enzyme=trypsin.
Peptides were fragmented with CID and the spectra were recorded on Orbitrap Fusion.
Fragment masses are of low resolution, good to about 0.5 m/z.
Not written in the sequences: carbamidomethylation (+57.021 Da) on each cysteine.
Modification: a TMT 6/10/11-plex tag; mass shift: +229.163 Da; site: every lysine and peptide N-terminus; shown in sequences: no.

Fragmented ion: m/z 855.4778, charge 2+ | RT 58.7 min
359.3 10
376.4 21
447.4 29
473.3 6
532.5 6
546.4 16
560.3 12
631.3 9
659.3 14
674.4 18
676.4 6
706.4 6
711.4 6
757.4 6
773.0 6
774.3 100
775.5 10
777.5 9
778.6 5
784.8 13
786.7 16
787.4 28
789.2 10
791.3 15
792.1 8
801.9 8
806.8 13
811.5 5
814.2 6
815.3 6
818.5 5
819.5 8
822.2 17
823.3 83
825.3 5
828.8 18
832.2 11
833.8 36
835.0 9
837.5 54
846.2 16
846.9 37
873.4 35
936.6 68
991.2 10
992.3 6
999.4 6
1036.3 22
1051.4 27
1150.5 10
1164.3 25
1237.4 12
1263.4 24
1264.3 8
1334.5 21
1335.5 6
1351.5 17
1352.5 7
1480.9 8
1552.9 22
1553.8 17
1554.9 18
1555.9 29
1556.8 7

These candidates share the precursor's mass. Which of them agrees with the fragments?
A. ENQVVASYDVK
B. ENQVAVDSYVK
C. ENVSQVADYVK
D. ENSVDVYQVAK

D, ENSVDVYQVAK.

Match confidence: 99%
Annotated peaks:
| m/z | ion |
|---|---|
| 359.3 | b(1) or y(1)-NH3 |
| 376.4 | y(1) |
| 447.4 | y(2) |
| 473.3 | b(2) |
| 532.5 | a(3) |
| 546.4 | y(3) |
| 560.3 | b(3) |
| 631.3 | a(4) |
| 659.3 | b(4) |
| 674.4 | y(4) |
| 676.4 | y(10) 2+ |
| 757.4 | b(5)-NH3 |
| 774.3 | b(5) |
| 775.5 | b(5) isotope |
| 819.5 | y(5)-H2O |
| 837.5 | y(5) |
| 846.9 | precursor-H2O 2+ |
| 873.4 | b(6) |
| 936.6 | y(6) |
| 1036.3 | b(7) |
| 1051.4 | y(7) |
| 1150.5 | y(8) |
| 1164.3 | b(8) |
| 1237.4 | y(9) |
| 1263.4 | b(9) |
| 1264.3 | b(9) isotope |
| 1334.5 | b(10) |
| 1335.5 | b(10) isotope |
| 1351.5 | y(10) |
| 1352.5 | y(10) isotope |